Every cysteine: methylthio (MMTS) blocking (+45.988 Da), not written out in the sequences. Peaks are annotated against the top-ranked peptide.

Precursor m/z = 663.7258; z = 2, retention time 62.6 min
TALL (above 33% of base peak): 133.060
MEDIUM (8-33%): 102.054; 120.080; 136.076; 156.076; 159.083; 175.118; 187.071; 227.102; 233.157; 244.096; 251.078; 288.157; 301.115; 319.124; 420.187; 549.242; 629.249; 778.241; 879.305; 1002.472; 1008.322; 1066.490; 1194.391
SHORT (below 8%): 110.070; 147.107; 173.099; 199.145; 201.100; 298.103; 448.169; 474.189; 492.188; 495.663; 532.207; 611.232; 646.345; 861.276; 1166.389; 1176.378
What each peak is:
133.060 y1+
319.124 y3+
448.169 y4+
861.276 y7+
629.249 b5+
778.241 b6+
1008.322 b8+
1194.391 b10+
244.096 y2-H2O+
301.115 y3-H2O+
611.232 b5-H2O+
495.663 b8-H2O++
1176.378 b10-H2O+
187.071 internal-EG
102.054 immonium E
136.076 immonium Y
Peptide candidates:
* KTCSYCTEGEN (0.99)
Modified residues: only the fixed ones
Precursor error: -1.9 ppm
Backbone bonds with an ion: 6 of 10
Protein match: ShKT domain-containing protein (HPBE_LOCUS17348, A0A183G6L3)
Species: Heligmosomoides polygyrus
Order not shown by the fragments: K1-S4, G9-E10

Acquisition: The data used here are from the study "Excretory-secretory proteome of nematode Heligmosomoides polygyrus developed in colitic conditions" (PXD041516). Species sampled: Heligmosomoides polygyrus bakeri. L4 larvae collected 6 days post infection, cultured in vitro by sex; excretory-secretory proteins trypsin digested; LC-MS/MS on LTQ Orbitrap Elite (HCD); Mascot search against NCBInr Nematoda. enzyme=trypsin. Measured on LTQ Orbitrap Elite.